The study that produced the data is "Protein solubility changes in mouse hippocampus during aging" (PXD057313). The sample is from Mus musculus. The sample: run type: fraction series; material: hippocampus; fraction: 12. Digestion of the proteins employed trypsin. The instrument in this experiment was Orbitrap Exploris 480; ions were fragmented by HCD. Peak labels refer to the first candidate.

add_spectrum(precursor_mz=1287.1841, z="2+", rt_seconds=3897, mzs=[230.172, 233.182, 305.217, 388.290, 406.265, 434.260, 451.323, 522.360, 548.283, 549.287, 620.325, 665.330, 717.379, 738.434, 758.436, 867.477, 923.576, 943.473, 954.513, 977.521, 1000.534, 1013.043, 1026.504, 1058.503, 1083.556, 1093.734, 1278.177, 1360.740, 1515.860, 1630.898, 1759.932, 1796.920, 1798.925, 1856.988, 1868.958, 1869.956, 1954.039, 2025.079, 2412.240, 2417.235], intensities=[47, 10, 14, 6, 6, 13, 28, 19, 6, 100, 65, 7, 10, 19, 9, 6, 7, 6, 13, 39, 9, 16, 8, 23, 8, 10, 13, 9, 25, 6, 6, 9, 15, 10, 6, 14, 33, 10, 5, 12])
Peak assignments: 451.323 y1; 522.360 y2; 738.434 y4; 867.477 y5; 954.513 y6; 1083.556 y7; 1515.860 y8; 758.436 y8²⁺; 1630.898 y9; 1759.932 y10; 1856.988 y11; 1954.039 y12; 977.521 y12²⁺; 2025.079 y13; 1013.043 y13²⁺; 434.260 b1; 549.287 b2; 620.325 b3; 717.379 b4; 943.473 b6; 1058.503 b7; 1026.504 b13²⁺; 406.265 a1; 1278.177 parent-H2O²⁺; 1000.534 internal PPEDK[+304.2071]E; 305.217 whole tag
Putative peptide: [+304.2071]-EDAPPEDK[+304.2071]ESESEAK[+304.2071]
Reliability: near certain, 99%
PTMs: a TMTpro tag on the N-terminus, a TMTpro tag on K8 and a TMTpro tag on K15
Chemical formula: C91[13C]21H180N20[15N]6O41
Calculated mass: 2572.3326 Da
Matched intensity: 76%
Bond coverage: 13 of 14
Taxon: Mus musculus
Stretches of unproven order: S12-E13